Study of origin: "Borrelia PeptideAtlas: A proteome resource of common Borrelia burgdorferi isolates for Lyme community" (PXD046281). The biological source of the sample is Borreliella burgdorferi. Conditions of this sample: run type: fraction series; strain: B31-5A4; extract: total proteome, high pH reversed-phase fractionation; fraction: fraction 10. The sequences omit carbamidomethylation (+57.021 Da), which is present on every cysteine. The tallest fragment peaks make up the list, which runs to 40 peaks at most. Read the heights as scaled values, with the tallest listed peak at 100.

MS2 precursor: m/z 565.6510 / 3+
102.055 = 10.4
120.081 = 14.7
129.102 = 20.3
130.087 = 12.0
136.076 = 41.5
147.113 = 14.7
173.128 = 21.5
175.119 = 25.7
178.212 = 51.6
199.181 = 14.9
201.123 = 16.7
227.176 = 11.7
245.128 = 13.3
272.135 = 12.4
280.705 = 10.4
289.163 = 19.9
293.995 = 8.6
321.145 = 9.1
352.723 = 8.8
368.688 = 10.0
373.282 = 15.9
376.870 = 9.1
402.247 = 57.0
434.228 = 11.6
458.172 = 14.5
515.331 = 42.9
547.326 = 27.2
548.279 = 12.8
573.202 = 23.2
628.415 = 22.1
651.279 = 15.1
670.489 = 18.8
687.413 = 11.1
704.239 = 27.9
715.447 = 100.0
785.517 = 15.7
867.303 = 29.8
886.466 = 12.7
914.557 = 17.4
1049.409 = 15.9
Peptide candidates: {"IIFNT[Phospho]NKRLLINR": "99%"}
Mods: phosphorylation on T5
Formula: C73H128N23O21P
Matched intensity: 26%
Backbone bonds with an ion: 6 of 12
Observed mass: 1693.931 Da
Stretches of unproven order: F3-R8
Explained peaks:
402.25 y3+
515.33 y4+
175.12 y1+
628.42 y5+
289.16 y2+
199.18 a2+
120.08 immonium F
272.14 y2-NH3+
227.18 b2+